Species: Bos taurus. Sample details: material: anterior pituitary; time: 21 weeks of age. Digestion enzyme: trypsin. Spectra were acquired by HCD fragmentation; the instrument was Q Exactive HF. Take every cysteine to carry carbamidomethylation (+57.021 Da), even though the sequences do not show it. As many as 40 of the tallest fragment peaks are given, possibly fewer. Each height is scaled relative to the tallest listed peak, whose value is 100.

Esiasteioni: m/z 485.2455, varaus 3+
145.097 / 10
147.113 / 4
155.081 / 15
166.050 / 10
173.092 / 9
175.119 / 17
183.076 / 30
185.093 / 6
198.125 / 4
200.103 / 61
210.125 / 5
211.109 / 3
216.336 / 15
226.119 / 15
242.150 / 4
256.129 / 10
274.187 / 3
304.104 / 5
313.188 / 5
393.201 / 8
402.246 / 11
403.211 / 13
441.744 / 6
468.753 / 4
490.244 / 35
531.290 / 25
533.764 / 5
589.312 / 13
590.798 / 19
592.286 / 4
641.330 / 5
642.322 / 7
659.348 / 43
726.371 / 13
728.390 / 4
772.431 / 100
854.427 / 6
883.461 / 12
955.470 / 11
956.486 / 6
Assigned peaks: 175.12 is y1, 403.21 is y3, 490.24 is y4, 589.31 is y5, 726.37 is y6, 854.43 is y7, 955.47 is y8, 590.80 is y10++, 173.09 is b2, 533.76 is y9-NH3++, 155.08 is b2-H2O, 256.13 is b3-H2O, 145.10 is a2, 592.29 is PQTQH internal
Candidate peptides:
- ATTPQTQHVSPMR | 99%
Chemical formula: C60H100N20O20S; Calculated monoisotopic mass: 1452.7143 Da; Error: +0.2 ppm; Share of listed intensity explained: 31%; Measured neutral mass: 1452.715 Da; Order not shown by the fragments: A1-T2, P4-Q5, P11-M12